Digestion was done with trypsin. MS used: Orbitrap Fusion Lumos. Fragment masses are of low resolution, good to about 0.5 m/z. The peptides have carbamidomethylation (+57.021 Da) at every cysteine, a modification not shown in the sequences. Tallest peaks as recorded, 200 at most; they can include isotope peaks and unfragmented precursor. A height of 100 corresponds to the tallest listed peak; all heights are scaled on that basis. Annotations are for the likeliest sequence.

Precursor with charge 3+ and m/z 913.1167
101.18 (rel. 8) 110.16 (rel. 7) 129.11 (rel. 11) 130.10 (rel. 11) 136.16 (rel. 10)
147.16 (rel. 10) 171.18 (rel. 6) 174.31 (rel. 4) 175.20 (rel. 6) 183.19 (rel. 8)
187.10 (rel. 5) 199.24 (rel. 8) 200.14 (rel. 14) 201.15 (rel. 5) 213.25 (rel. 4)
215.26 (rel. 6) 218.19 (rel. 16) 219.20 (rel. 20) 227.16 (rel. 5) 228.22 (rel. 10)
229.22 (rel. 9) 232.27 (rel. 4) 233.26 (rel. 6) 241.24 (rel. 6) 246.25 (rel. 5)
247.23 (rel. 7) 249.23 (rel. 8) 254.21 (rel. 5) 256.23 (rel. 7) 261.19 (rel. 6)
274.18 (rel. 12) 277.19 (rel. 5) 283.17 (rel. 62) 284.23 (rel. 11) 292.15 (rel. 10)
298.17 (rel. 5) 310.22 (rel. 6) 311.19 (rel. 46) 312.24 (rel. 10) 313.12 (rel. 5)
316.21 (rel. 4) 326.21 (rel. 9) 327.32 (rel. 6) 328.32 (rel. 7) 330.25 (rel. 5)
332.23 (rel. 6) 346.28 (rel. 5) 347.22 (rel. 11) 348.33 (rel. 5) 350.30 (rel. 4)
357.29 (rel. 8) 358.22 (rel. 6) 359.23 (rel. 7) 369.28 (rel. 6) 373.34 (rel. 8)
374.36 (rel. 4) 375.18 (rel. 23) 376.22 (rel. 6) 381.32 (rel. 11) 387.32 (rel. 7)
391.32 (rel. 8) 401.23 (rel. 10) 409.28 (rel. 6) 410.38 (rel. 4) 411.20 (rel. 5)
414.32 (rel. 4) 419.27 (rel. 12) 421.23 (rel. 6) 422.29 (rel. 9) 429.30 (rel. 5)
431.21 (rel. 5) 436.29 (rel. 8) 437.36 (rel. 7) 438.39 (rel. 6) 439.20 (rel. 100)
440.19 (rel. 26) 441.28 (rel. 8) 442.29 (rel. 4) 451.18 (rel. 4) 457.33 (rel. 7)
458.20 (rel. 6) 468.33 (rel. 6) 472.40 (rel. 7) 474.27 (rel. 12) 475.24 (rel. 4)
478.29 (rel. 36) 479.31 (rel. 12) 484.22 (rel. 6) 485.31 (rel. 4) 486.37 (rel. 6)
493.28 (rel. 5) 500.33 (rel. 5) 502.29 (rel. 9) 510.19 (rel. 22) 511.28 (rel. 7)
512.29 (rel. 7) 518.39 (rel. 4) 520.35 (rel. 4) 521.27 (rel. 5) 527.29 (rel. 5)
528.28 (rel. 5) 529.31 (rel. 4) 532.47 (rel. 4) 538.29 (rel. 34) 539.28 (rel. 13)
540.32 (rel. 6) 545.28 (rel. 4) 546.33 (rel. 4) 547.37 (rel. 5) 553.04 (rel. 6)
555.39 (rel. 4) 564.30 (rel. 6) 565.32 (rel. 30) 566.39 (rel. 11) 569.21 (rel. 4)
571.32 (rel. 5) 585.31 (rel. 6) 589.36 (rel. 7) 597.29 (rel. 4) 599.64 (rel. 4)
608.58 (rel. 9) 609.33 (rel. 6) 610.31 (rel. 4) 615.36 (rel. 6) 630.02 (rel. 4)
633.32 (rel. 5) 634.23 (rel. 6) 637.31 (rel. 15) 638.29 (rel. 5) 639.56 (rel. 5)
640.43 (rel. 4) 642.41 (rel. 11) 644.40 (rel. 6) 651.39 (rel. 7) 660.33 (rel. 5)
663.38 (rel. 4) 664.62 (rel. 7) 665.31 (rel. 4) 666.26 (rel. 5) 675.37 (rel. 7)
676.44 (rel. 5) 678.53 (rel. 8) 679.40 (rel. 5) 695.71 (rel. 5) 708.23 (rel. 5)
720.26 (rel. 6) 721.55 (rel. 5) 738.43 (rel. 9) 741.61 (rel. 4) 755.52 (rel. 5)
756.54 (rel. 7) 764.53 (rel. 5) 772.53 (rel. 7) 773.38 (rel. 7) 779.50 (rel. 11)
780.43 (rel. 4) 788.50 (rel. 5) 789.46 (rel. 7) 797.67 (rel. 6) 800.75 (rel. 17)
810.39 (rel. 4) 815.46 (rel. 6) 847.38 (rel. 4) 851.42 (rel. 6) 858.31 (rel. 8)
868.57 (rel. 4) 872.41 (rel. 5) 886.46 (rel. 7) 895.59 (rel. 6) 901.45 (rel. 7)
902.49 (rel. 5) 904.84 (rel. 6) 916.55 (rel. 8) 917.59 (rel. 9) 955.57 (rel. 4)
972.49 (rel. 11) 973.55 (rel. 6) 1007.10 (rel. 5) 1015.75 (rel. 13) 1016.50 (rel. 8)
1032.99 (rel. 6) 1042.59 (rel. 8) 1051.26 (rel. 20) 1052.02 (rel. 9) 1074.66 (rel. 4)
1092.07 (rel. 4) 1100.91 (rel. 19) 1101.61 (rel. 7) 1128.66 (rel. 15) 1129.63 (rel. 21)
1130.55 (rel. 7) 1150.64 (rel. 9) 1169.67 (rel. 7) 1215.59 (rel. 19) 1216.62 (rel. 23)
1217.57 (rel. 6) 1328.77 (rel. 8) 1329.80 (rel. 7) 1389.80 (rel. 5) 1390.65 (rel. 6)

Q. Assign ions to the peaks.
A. y1-18 (129.11), immonium Y (136.16), y1 (147.16), y2-18 (200.14), y2 (218.19), a2 (283.17), b2 (311.19), y3 (381.32), a3 (411.20), b3 (439.20), b3+i (440.19), y4 (478.29), y4+i (479.31), b4 (538.29), b4+i (539.28), y5 (565.32), y5+i (566.39), y11(2+) (608.58), b5 (637.31), b5+i (638.29), y7 (779.50), y7+i (780.43), y15(2+) (800.75), y8 (916.55), y18(2+) (972.49), y19(2+) (1015.75), y20(2+) (1051.26), y21(2+) (1100.91), y10 (1128.66), y11 (1215.59), y12 (1328.77), y12+i (1329.80)

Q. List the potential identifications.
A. M(ox)YQVVASDLDGTLLSPDHTLSPYAK (confidence 99%)

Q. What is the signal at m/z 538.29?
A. The peak at m/z 538.29 comes from b4, that is, the first 4 residues (MYQV), charge 1+.

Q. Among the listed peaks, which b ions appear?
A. b2, b3, b4 and b5.